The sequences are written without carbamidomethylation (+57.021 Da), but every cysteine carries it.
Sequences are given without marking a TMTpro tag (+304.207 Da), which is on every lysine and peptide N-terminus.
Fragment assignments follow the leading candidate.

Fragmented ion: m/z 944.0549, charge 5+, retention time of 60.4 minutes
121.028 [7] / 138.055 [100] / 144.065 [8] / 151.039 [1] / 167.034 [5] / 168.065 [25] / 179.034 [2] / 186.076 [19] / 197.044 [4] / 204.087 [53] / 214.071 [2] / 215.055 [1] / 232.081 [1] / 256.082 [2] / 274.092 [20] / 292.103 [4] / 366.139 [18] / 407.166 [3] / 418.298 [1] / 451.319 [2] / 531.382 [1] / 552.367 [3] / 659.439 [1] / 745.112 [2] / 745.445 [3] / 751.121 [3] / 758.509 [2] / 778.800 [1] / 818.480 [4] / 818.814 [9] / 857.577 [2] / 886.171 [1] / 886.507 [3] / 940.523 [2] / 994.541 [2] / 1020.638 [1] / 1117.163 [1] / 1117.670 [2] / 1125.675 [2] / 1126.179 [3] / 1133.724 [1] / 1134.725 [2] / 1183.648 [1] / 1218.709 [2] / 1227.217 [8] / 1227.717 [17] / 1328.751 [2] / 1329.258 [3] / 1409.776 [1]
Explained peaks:
138.055 → ox HexNAc fragment
144.065 → ox HexNAc fragment
168.065 → ox HexNAc-2H2O
186.076 → ox HexNAc-H2O
204.087 → ox HexNAc
274.092 → ox NeuAc-H2O
292.103 → ox NeuAc
366.139 → ox HexHexNAc
418.298 → b1
451.319 → y1
531.382 → b2
552.367 → y2
659.439 → b3
758.509 → b4
818.480 → Y1³⁺
818.814 → Y1³⁺ 13C
857.577 → b5
886.171 → Y2³⁺
886.507 → Y2³⁺ 13C
1020.638 → b6
1125.675 → Y0²⁺
1126.179 → Y0²⁺ 13C
1133.724 → b7
1227.217 → Y1²⁺
1227.717 → Y1²⁺ 13C
1328.751 → Y2²⁺
1329.258 → Y2²⁺ 13C
1409.776 → Y3²⁺
Ranking:
- LLQVVYLHSNNITK with an N-glycan of about 2466 Da, composition not settled (prob. 90%)
Precursor neutral mass: 4715.238 Da

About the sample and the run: The sample analysed here came from Homo sapiens. Recorded for this sample: material: aortic valve leaflet; extract: guanidine HCl extract, glycopeptide enriched (HILIC-Z); multiplexed groups: control valve, noncalcified and calcified regions of diseased valve, pooled reference. Digestion: trypsin. Data were collected with HCD fragmentation on Orbitrap Ascend.